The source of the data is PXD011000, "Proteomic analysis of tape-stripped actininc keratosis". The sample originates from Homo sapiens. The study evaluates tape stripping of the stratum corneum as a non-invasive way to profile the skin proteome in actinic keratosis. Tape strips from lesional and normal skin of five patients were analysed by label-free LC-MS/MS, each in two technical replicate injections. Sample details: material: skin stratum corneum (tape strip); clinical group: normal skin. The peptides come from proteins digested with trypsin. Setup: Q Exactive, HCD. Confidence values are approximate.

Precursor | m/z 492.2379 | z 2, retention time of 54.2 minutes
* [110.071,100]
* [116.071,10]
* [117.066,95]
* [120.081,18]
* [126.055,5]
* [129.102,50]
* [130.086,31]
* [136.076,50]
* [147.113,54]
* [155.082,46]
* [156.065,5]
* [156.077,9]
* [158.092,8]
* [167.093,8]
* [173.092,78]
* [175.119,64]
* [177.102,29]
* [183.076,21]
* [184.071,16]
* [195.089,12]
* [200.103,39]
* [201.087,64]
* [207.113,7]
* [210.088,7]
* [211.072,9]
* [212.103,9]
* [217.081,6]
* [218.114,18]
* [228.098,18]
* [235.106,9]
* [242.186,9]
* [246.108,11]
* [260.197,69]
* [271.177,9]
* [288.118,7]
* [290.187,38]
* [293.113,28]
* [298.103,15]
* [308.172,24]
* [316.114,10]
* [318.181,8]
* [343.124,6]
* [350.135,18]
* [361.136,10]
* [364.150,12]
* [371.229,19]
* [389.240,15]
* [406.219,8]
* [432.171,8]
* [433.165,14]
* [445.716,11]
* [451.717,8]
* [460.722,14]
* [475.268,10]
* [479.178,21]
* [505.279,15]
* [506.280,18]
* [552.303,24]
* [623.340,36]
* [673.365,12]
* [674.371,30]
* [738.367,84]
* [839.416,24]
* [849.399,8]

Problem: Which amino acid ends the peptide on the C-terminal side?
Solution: K (lysine).

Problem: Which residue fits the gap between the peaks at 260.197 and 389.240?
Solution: The residue matching the gap of 129.043 is glutamate (E), residue mass 129.043.

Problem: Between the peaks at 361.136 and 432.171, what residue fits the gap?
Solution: Gap 71.035: alanine (A), residue mass 71.037.

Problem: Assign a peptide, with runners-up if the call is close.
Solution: (+57.02)-STDAYELK
Confidence: fairly confident
Also possible: none

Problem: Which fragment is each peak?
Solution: 117.066 a1, 738.367 y6, 260.197 y2, 147.113 y1, 136.076 immonium Y, 129.102 y1-H2O, 623.340 y5, 130.086 y1-NH3, 839.416 y7, 552.303 y4, 479.178 int(DAYE), 371.229 y3-H2O, 350.135 int(DAY), 228.098 b2-H2O, 218.114 a2, 389.240 y3, 364.150 int(AYE), 246.108 b2, 361.136 b3, 242.186 y2-H2O, 432.171 b4, 288.118 int(TDA), 343.124 b3-H2O

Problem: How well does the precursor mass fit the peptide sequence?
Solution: We calculate m/z 492.2376, so the error is +0.5 ppm.

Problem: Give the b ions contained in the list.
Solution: b2, b3 and b4.

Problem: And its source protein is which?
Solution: Serpin B3 (SERPINB3, P29508), residues 95 to 102 (shared; other genes: 1).

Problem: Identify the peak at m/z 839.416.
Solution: Ion: y7. m/z: 839.416. Corresponds to the last 7 residues (TDAYELK), charge 1+.